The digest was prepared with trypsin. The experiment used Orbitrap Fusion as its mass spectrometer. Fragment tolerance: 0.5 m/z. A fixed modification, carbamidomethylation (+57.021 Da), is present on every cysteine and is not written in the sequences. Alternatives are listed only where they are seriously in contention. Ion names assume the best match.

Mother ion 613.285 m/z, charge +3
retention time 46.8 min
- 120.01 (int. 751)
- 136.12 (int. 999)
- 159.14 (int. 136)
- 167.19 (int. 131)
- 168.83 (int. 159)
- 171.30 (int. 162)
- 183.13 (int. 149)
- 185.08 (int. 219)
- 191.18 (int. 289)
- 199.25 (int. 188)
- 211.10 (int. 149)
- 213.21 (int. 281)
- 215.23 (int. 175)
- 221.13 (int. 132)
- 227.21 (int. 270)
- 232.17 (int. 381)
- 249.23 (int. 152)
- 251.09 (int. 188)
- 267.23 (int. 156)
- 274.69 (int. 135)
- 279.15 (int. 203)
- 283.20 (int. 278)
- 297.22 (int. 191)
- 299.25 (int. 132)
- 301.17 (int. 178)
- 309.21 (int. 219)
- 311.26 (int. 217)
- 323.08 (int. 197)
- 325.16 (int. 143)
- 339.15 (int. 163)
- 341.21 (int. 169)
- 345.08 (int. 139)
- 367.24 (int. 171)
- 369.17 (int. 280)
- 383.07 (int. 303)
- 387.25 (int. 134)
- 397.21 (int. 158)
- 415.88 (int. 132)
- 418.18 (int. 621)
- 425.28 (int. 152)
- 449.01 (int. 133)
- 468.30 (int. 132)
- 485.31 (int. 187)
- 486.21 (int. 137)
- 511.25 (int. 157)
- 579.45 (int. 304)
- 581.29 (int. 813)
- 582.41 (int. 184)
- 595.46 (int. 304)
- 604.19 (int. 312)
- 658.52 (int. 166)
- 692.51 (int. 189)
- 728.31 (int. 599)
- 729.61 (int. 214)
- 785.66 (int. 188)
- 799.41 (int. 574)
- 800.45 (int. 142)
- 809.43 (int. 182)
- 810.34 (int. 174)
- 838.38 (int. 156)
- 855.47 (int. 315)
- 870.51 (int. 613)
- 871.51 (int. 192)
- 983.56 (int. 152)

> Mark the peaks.
120.01 [Imm-F], 136.12 [Imm-Y], 232.17 [y2+], 251.09 [a2+], 279.15 [b2+], 418.18 [y4+], 579.45 [b5+], 581.29 [y5+], 582.41 [y5+ 13C], 692.51 [b6+], 728.31 [y6+], 799.41 [y7+], 800.45 [y7+ 13C], 838.38 [b7-NH3+ or y15++], 855.47 [b7+], 870.51 [y8+], 871.51 [y8+ 13C], 983.56 [y9+]

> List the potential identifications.
YDANDIYIAAFYGEGR, probability 0.99

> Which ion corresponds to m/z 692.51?
What appears at m/z 692.51 is b6+, namely the first 6 residues (YDANDI), charge 1+.

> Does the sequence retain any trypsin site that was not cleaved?
None present.

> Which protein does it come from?
Porin-like protein BU359 (BU359, P57440), residues 248 to 263.

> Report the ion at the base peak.
Ion: Imm-Y. m/z: 136.12. Corresponds to the immonium ion of tyrosine.